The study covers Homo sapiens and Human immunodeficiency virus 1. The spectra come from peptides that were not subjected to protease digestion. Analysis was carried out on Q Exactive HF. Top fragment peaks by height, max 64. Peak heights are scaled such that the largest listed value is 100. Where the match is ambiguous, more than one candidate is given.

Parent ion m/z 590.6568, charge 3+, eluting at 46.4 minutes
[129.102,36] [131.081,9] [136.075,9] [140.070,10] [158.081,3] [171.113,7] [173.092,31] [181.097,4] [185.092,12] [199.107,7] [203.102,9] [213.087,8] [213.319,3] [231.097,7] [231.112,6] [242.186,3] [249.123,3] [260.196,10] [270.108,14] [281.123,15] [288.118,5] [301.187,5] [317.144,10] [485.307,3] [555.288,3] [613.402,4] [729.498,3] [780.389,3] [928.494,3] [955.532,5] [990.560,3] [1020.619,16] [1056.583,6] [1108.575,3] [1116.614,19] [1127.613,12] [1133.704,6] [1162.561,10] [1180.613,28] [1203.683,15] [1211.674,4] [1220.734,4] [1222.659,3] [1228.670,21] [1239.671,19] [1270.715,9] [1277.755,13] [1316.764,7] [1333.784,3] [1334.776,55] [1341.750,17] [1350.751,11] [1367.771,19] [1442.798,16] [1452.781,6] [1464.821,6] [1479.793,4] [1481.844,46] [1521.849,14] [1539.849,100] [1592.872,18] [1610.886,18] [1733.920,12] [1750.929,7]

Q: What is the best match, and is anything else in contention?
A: ETPTLTHETFKALKPG
Confidence in the match: fairly confident, 90%

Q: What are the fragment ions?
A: 1539.85 y14, 173.09 y2, 1228.67 y11, 1341.75 y12, 1442.80 y13, 1521.85 y14-H2O, 1127.61 y10, 203.10 a2, 213.09 b2-H2O, 231.10 b2, 301.19 y3, 613.40 y6, 485.31 y5, 990.56 y9, 780.39 b7